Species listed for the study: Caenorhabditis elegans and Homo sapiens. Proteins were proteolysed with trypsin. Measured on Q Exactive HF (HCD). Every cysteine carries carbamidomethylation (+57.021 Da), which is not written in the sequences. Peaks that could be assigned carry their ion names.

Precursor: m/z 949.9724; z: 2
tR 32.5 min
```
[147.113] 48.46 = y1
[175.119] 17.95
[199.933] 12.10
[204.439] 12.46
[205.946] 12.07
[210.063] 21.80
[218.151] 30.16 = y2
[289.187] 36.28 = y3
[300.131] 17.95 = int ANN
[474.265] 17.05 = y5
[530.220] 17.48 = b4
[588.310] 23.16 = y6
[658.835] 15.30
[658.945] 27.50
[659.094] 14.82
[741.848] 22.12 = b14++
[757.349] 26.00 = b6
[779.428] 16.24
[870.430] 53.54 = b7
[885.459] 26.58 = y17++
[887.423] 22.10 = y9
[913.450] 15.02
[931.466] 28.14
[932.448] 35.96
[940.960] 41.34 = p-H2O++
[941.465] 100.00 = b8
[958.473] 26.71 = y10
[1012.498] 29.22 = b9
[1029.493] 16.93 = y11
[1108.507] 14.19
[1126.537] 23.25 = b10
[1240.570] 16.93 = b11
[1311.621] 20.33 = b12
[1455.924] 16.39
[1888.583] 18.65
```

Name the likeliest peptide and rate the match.
EERDQVLAANNANGQAAK
Confidence: 99%